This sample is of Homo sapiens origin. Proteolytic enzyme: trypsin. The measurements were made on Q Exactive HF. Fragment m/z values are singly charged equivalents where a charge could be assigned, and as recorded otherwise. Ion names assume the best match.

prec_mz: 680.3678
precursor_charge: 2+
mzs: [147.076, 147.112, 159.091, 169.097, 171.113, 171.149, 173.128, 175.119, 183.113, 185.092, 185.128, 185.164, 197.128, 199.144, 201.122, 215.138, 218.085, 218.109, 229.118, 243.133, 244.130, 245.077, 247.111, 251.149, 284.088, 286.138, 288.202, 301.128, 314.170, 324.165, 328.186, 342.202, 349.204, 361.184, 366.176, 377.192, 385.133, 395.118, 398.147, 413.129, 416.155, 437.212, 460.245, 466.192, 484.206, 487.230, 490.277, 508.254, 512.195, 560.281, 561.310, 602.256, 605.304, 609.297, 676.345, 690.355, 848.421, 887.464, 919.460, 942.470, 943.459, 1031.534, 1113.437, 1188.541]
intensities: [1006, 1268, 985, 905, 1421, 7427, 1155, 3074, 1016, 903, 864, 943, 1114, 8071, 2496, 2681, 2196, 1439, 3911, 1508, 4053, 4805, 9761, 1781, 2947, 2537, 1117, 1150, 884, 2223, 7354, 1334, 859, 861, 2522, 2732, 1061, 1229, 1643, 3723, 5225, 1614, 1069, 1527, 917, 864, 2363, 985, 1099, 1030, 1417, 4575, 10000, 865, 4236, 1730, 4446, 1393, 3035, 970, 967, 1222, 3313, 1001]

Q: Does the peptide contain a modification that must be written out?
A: Negative.

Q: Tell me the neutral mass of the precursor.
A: By the relation M = (m/z − 1.00728) × 2, M is 1358.721 Da.

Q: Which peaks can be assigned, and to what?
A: y1 147.076; a2 171.149; b2 199.144; y2 244.130; internal EIA 314.170; b3 328.186; internal VEI 342.202; internal HLD 366.176; internal PAAH 377.192; internal AHLD 437.212; internal PAAHL 490.277; internal PAAHLD 605.304; y5 609.297; y8 848.421; y9 919.460

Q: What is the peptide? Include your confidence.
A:
* VVEIAPAAHLDPQ | 99%